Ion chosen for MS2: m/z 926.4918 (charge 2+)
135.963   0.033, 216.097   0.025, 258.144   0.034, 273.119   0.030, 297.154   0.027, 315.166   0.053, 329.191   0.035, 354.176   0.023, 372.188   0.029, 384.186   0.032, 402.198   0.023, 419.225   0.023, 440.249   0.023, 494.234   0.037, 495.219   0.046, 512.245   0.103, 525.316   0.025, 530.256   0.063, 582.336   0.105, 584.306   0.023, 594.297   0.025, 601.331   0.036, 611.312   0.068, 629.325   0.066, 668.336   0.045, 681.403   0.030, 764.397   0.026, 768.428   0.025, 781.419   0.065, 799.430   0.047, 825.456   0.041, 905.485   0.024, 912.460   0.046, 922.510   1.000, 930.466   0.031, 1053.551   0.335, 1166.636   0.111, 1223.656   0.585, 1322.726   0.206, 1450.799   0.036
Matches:
- SGLGSQVGLMPGSVGPVGPR, secure, 99%
Molecular formula: C79H134N24O25S | Monoisotopic mass: 1850.9673 Da | Error: +1.0 ppm | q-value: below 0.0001 | Source protein: Collagen alpha-2(V) chain (Col5a2, Q3U962) | Species: Mus musculus | Observed mass: 1850.969 Da | Order not fixed by the main ion series: S1-L3, P16-V17, G18-R20
Interpreted peaks:
int SQ	216.097
b(3)	258.144
int GSQ	273.119
b(4)-H2O	297.154
b(4)	315.166
y(3)	329.191
int GSQV	372.188
b(5)-H2O	384.186
b(5)	402.198
b(6)-H2O	512.245
y(5)	525.316
b(6)	530.256
y(6)	582.336
a(7)	601.331
b(7)-H2O	611.312
b(7)	629.325
b(8)-H2O	668.336
y(7)	681.403
y(8)	768.428
b(9)-H2O	781.419
b(9)	799.430
y(9)	825.456
y(10)-NH3	905.485
b(10)-H2O	912.460
y(10)	922.510
b(10)	930.466
y(11)	1053.551
y(12)	1166.636
y(13)	1223.656
y(14)	1322.726

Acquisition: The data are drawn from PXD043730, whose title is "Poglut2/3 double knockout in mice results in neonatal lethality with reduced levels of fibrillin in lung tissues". Material from Mus musculus was analysed. Enzymatic digestion was performed using trypsin. MS/MS on Q Exactive, fragmentation by HCD.